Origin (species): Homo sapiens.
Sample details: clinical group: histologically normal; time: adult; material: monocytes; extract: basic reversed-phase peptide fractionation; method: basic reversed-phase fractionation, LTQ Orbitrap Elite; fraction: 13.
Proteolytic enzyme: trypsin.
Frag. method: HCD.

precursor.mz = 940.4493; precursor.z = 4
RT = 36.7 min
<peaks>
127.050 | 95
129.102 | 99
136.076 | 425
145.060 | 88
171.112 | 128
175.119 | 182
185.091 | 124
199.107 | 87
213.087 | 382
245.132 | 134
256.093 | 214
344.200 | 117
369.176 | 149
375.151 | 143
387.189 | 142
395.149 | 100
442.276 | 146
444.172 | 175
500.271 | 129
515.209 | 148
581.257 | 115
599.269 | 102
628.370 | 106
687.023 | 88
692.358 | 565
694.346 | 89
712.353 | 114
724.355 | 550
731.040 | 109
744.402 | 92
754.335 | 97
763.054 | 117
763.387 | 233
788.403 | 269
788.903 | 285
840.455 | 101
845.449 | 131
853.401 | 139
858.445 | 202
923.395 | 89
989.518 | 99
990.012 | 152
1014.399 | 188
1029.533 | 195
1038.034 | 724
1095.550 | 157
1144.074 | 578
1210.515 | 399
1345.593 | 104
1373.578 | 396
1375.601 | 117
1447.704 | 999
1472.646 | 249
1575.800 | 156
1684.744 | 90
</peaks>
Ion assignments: 136.076: imm Y, 145.060: b1, 171.112: GI internal, 175.119: y1, 185.091: SP internal, 199.107: PT internal, 213.087: PD internal, 256.093: b2-H2O, 375.151: b3, 387.189: PTST internal, 395.149: PHC(cam) internal, 442.276: y4, 444.172: b4-H2O, 500.271: PTSTI internal, 515.209: b5-H2O, 599.269: PDPTST internal, 628.370: PTSTIK internal, 692.358: y20+++, 724.355: y14++, 744.402: y7, 754.335: PHC(cam)PVY internal, 763.054: y22+++, 763.387: y22+++ M+1, 788.403: y15++, 788.903: y15++ M+1, 858.445: y8, 989.518: y19++, 990.012: y19++ M+1, 1014.399: b9, 1038.034: y20++, 1095.550: y21++, 1144.074: y22++, 1210.515: b11, 1345.593: a12, 1373.578: b12, 1447.704: y14, 1472.646: b13, 1575.800: y15
Potential peptides:
- (carb)-TETSASPHC(cam)PVYVPDPTSTIKPGPNSHNSNTPGIR: 0.90
PTMs: carbamylation on the N-terminus and carbamidomethylation on C9; Theoretical neutral mass: 3757.7755 Da; Precursor mass error: -2.0 ppm; Taxon: Homo sapiens; Neutral mass: 3757.768 Da